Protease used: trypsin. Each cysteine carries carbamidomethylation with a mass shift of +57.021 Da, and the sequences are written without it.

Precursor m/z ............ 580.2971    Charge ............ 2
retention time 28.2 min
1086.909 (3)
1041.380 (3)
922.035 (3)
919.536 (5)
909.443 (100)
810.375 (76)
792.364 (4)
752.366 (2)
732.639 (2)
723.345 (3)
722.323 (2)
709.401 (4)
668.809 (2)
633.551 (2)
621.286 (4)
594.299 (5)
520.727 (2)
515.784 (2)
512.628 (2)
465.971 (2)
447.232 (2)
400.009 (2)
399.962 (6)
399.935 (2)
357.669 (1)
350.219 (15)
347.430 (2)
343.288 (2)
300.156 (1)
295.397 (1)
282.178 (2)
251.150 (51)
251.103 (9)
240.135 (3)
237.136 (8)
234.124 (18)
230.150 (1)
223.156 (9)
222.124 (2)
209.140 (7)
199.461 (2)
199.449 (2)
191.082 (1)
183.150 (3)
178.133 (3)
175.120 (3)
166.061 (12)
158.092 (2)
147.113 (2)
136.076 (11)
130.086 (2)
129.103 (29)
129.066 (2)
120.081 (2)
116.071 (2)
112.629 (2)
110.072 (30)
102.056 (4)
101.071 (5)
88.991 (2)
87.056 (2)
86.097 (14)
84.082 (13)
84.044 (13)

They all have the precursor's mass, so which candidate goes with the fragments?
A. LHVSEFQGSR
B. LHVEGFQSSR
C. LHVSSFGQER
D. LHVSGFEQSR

The answer is LHVSEFQGSR, option A. The matched b and y ions number 8 for A, 5 for B, 6 for C and 6 for D.

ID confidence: 99%
Labelled peaks: 175.120 [y1]; 447.232 [y4]; 594.299 [y5]; 723.345 [y6]; 810.375 [y7]; 909.443 [y8]; 251.150 [b2]; 350.219 [b3]; 158.092 [y1-NH3]; 792.364 [y7-H2O]; 223.156 [a2]; 209.140 [internal HV-CO]; 237.136 [internal HV]; 84.044 [imm. E-H2O]; 86.097 [imm. L/I]; 101.071 [imm. Q]; 102.056 [imm. E]; 110.072 [imm. H]; 120.081 [imm. F]